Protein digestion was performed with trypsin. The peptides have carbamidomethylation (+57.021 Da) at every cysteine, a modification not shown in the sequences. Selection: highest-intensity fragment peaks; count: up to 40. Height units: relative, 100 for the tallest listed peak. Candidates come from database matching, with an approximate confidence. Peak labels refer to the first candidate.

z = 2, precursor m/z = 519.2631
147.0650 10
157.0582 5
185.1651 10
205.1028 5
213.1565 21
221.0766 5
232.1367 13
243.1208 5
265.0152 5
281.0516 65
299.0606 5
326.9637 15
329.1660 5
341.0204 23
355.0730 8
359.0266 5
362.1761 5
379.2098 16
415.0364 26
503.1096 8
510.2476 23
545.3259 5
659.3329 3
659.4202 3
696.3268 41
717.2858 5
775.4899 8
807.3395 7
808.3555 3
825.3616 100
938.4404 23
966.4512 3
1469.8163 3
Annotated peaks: 232.14 is y2 +GR; 379.21 is y3 +F; 510.25 is y4 +M; 696.33 is y5 +W; 825.36 is y6 +E; 938.44 is y7 +L; 213.16 is b2 +VL; 659.33 is b5 +EWM; 362.18 is y3-NH3; 807.34 is y6-H2O; 808.36 is y6-NH3; 185.17 is a2
Ranked matches:
#1 VLEWMFGR (prob. 0.99)
Theoretical neutral mass: 1036.5164 Da
Bonds covered: 6 of 7
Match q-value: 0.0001
Neutral mass: 1036.512 Da